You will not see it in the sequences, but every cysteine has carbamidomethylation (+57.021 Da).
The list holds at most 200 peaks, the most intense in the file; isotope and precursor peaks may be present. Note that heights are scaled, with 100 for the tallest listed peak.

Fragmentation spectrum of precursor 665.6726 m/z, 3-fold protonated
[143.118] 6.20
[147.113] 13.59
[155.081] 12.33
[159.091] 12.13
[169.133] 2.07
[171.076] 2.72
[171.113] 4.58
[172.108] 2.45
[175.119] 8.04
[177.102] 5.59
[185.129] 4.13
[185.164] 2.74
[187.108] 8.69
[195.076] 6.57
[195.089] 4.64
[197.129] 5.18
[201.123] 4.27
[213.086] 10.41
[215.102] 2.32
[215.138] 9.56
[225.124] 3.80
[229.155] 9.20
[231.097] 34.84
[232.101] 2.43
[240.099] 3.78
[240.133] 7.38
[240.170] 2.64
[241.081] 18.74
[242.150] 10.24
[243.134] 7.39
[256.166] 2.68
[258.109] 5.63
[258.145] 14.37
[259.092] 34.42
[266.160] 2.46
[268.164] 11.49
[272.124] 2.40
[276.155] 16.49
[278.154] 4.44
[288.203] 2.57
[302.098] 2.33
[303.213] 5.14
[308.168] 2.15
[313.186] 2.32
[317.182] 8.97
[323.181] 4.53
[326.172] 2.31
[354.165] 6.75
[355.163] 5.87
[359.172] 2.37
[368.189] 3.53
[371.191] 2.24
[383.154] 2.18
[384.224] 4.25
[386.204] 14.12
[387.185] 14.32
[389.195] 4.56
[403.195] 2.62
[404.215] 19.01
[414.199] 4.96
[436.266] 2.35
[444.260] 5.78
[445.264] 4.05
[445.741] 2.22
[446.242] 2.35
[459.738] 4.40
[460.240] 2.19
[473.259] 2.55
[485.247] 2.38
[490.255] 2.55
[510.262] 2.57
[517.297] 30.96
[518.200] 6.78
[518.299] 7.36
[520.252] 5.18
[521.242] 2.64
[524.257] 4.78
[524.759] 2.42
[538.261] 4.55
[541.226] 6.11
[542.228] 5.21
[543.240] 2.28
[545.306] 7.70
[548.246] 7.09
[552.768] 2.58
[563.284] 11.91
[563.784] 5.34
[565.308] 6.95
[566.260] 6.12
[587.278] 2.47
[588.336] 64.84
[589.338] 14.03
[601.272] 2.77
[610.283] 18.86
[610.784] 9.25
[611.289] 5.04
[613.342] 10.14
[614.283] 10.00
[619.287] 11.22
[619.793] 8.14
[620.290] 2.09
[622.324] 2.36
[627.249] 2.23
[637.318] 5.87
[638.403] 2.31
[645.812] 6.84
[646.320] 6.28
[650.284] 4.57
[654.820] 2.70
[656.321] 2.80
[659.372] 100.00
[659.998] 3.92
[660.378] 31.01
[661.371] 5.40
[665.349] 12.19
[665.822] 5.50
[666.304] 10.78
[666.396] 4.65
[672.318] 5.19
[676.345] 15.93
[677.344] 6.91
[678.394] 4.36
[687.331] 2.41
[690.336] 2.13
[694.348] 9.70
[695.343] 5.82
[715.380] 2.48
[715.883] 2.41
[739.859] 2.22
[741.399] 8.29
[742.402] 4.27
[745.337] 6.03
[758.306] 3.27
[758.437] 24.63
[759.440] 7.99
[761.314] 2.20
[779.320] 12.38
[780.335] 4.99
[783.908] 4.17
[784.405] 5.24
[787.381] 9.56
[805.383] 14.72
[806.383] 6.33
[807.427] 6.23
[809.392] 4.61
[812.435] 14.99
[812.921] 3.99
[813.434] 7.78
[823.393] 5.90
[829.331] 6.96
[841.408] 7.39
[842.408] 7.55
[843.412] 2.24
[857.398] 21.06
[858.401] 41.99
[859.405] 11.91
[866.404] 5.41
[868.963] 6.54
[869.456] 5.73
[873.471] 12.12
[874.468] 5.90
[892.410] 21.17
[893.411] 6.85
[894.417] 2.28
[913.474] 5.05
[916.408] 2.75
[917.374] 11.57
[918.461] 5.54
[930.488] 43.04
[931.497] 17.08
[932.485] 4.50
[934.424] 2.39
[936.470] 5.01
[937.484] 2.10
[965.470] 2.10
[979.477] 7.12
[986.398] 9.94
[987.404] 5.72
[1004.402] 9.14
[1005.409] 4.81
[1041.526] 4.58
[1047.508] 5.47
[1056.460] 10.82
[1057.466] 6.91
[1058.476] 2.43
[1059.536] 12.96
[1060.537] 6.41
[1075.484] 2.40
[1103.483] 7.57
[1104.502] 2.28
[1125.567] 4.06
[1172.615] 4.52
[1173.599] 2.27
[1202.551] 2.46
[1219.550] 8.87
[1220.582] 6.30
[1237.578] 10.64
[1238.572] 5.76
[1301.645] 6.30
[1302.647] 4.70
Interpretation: EELGHKELEGDVAALQEK
Reliability: high
Mods: none | Molecular formula: C85H139N23O32 | Calculated mass: 1993.9956 Da | Mass error: +0.2 ppm | Share of listed intensity explained: 57% | Backbone bonds with an ion: 15 of 17 | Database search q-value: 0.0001 | Organism: Mus musculus | Order taken from the database: L3-G4
Fragment matches:
659.372 → y6+
588.336 → y5+
930.488 → y9+
231.097 → a2+
259.092 → b2+
660.378 → y6+ M+1
517.297 → y4+
758.437 → y7+
404.215 → y3+
610.283 → b11-H2O++
241.081 → b2-H2O+
931.497 → y9+ M+1
276.155 → y2+
676.345 → b6-H2O+
805.383 → b7-H2O+
258.145 → y2-H2O+
387.185 → y3-NH3+
386.204 → y3-H2O+
589.338 → y5+ M+1
147.113 → y1+
1059.536 → y10+
873.471 → y8+
619.287 → b11++
1237.578 → b11+
242.150 → internal LQ
694.348 → b6+
215.138 → internal EL-CO
610.784 → b11-H2O++ M+1
1219.550 → b11-H2O+
187.108 → internal DV-CO
619.793 → b11++ M+1
759.440 → y7+ M+1
243.134 → internal EL
518.299 → y4+ M+1
548.246 → b5-H2O+
677.344 → b6-H2O+ M+1
354.165 → b3-H2O+
868.963 → y16++
1060.537 → y10+ M+1
806.383 → b7-H2O+ M+1
1301.645 → y12+
143.118 → internal LG-CO
566.260 → b5+
823.393 → b7+
874.468 → y8+ M+1
695.343 → b13-H2O++
1238.572 → b11+ M+1
258.109 → internal QE
918.461 → b8-H2O+
1047.508 → b9-H2O+
784.405 → y14++ M+1
913.474 → y9-NH3+
611.289 → b11-H2O++ M+2
936.470 → b8+
524.257 → b9-H2O++
1302.647 → y12+ M+1
195.089 → internal GH
171.113 → internal LG
1041.526 → y10-H2O+
538.261 → a5+
323.181 → internal GHK
1172.615 → y11+
459.738 → b8-H2O++
384.224 → internal AALQ
783.908 → y14++
185.129 → internal AL
659.998 → parent-NH3+++
225.124 → internal EL-H2O
240.099 → internal QE-H2O
256.166 → internal AAL
403.195 → b7-H2O++
552.768 → b10-H2O++
715.380 → y13++
266.160 → internal HK
232.101 → a2+ M+1
524.759 → b9-H2O++ M+1
715.883 → y13++ M+1
272.124 → internal GDV
436.266 → internal LGHK
302.098 → internal EGD
215.102 → internal DV
313.186 → internal ALQ
371.191 → internal LQE
739.859 → b14++
460.240 → b8-H2O++ M+1
620.290 → b11++ M+2

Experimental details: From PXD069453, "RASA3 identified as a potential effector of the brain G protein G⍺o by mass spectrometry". Species of origin: Mus musculus. For digestion, trypsin was used. Spectra from Q Exactive Plus, fragmentation method HCD.